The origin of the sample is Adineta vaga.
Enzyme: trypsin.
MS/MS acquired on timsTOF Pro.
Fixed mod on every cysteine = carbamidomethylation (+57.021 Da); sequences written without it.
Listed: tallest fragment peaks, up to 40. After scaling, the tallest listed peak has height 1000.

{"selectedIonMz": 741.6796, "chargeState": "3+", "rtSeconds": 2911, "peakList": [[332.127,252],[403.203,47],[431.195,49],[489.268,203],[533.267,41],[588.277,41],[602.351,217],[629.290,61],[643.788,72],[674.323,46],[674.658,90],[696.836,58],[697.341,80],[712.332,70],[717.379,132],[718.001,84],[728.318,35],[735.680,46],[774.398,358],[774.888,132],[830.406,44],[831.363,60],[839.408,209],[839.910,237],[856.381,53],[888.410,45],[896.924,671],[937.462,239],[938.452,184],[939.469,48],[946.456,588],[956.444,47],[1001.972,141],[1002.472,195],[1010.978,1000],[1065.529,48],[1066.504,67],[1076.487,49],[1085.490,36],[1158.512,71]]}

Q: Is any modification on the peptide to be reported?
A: Modifications to report: none.

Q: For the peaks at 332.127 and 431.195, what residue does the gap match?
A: The separation is 99.068, consistent with valine (V) at residue mass 99.068.

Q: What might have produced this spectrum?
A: AMEVDERPTEQYGDIGGLDK
Confidence: confident
Alternative assignments: none in contention

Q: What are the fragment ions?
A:
332.127,b(3)
403.203,a(4)
431.195,b(4)
489.268,y(5)
533.267,y(10)^2+
602.351,y(6)
643.788,b(11)^2+
674.323,y(18)^3+
674.658,y(18)^3+ M+1
696.836,y(13)^2+
697.341,y(13)^2+ M+1
717.379,y(7)
718.001,y(19)^3+
735.680,p-H2O^3+
774.398,y(8)
774.888,y(14)^2+
830.406,y(15)-H2O^2+
831.363,b(7)
839.408,y(15)^2+
839.910,y(15)^2+ M+1
888.410,y(16)-NH3^2+
896.924,y(16)^2+
937.462,y(9)
946.456,y(17)^2+
1001.972,y(18)-H2O^2+
1002.472,y(18)-NH3^2+
1010.978,y(18)^2+
1065.529,y(10)
1076.487,y(19)^2+
1158.512,b(10)